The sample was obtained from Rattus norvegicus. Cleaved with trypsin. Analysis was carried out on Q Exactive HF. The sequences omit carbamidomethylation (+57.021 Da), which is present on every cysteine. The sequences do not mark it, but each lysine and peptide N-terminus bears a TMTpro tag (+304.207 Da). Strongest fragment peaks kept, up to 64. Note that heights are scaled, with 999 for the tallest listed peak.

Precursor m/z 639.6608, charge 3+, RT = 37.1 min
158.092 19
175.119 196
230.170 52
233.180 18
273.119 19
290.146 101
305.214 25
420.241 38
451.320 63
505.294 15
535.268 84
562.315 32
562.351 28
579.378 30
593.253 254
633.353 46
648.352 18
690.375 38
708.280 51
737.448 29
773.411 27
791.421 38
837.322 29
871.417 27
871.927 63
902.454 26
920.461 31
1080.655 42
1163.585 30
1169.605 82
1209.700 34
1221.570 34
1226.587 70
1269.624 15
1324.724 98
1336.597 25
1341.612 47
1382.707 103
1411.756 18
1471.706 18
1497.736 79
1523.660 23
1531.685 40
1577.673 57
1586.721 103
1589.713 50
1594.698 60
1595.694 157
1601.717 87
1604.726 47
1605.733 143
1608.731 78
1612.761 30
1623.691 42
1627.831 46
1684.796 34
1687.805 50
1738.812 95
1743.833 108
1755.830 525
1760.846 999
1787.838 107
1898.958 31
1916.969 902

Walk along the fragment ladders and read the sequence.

Precursor (3+) at m/z 639.6608: neutral mass 1915.961 Da.

From the C-terminus, the y series, with water plus one proton (19.018) as its origin:
y1 175.119: +156.101 = R
y2 290.146: +115.027 = D
y(n) 593.253: +303.107 = a gap, not read here
y(n) 708.280: +115.027 = D
y(n) 837.322: +129.042 = E
y(n) 1269.624: +432.302 = K(+304.21)
y(n) 1382.707: +113.083 = L/I
y(n) 1497.736: +115.029 = D
How far from the last y ion to MH+? 419.23 = D with the terminal +304.21

In the b series, reading runs from the N-terminus and begins at a proton (1.007):
b1 420.241: +419.234 = D with the terminal +304.21
b2 535.268: +115.027 = D
b3 648.352: +113.084 = L/I
b4 1080.655: +432.303 = K(+304.21)
b5 1209.700: +129.045 = E
b6 1324.724: +115.024 = D
b7 1411.756: +87.032 = S
b9 1627.831: +216.075 = a gap that fits D + T, or E + S (order open)
Whole peptide (MH+, less water) minus the last b ion: 271.13 = a gap that fits D + R (order open)

Combined: DDLKEDS<216.075>DR. These steps give only the mass of each gap. Any L could be I.

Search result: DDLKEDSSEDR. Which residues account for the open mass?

216.075 Da is SE, whose residues add up to 216.075.
Its calculated mass is 1915.962 Da, and the precursor gives 1915.961.

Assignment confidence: almost certain, 99%
Fragment annotation: y1-NH3 at 158.092, y1 at 175.119, y2-NH3 at 273.119, y2 at 290.146, cleaved tag at 305.214, b1 at 420.241, b2 at 535.268, y5 at 593.253, b3 at 648.352, y6 at 708.280, y7 at 837.322, b10++ at 871.927, b4 at 1080.655, b5 at 1209.700, y8 at 1269.624, b6 at 1324.724, y9 at 1382.707, b7 at 1411.756, y10 at 1497.736, b9 at 1627.831, precursor at 1916.969